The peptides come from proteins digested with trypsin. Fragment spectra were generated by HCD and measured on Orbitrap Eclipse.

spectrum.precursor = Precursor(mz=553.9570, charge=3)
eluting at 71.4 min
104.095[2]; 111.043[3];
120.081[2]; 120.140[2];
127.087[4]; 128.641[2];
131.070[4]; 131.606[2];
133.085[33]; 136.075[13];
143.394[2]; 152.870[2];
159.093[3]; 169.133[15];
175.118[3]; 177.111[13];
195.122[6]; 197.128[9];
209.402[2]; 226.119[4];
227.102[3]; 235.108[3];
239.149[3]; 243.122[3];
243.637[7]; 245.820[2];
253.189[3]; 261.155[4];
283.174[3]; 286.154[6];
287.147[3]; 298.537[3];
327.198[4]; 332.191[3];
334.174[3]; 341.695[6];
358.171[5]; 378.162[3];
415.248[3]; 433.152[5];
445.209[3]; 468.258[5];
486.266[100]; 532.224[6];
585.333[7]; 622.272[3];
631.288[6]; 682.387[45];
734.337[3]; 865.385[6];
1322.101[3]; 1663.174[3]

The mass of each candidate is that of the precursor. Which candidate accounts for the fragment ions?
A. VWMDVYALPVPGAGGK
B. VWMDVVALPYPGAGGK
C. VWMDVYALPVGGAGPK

Choice A, VWMDVYALPVPGAGGK.

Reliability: 0.99
Peaks accounted for: 136.08 imm Y | 159.09 imm W | 169.13 internal-PV-CO | 197.13 internal-PV | 226.12 internal-PGA | 235.11 internal-YA | 243.64 y6^2+ | 261.16 y3 | 286.15 b2 | 332.19 y4 | 334.17 internal-VYA | 341.70 y8^2+ | 378.16 internal-DVY | 433.15 internal-WMD | 486.27 y6 | 532.22 b4 | 585.33 y7 | 631.29 b5 | 682.39 y8 | 865.39 b7